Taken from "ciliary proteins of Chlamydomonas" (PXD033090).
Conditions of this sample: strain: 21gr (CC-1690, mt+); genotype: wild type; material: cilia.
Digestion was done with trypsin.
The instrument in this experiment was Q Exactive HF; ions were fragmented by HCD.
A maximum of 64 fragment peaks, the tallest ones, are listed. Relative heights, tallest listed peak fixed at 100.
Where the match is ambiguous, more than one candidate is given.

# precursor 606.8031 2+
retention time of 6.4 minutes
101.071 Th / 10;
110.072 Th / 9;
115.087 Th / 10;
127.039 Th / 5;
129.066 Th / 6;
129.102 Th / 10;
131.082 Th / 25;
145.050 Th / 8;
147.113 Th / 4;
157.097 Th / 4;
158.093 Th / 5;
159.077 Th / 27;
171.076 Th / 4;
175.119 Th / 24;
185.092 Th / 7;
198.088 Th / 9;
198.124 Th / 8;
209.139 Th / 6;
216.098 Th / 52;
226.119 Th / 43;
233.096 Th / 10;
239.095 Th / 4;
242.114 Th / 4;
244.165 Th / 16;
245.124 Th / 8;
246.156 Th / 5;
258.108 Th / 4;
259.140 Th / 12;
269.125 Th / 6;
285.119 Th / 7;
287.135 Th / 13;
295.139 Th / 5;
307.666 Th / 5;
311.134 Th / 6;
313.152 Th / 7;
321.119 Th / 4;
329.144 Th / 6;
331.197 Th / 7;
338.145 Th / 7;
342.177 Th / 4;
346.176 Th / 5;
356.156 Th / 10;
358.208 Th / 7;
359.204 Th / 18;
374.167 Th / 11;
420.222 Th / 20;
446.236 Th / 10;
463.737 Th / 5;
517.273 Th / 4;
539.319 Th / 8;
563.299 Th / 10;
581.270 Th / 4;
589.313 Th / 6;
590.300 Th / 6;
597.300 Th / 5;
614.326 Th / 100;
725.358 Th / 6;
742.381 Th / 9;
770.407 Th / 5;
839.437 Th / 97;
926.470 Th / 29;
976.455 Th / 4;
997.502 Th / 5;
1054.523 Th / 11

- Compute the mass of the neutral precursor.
  Mass (neutral) 1211.592 Da, computed as (m/z − 1.00728) × 2.

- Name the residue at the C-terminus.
  R (arginine).

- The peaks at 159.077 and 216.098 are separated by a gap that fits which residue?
  Peak-to-peak difference 57.021; matches glycine (G), residue mass 57.021.

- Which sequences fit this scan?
  SAGASPQPASPSR
Confidence: firm, 99%
Also possible: none

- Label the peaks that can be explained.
  Q immonium (101.071) | int. AG (129.066) | a2 (131.082) | int. SP-CO (157.097) | y1-NH3 (158.093) | b2 (159.077) | y1 (175.119) | int. SP (185.092) | b3-H2O (198.088) | int. PQ-CO (198.124) | b3 (216.098) | int. PQ (226.119) | y2-NH3 (245.124) | a4 (259.140) | b4-H2O (269.125) | b4 (287.135) | int. SPQ-H2O (295.139) | y6²⁺ (307.666) | int. SPQ (313.152) | y3-NH3 (342.177) | b5-H2O (356.156) | y3 (359.204) | b5 (374.167) | y8²⁺ (420.222) | y4 (446.236) | y9²⁺ (463.737) | y5 (517.273) | b7-H2O (581.270) | y6-NH3 (597.300) | y6 (614.326) | y7-NH3 (725.358) | y7 (742.381) | y8 (839.437) | y9 (926.470) | y10 (997.502) | y11 (1054.523)

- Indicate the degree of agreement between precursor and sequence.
  The expected m/z is 606.8020, making the error +1.8 ppm.

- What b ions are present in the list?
  b2, b3, b4 and b5.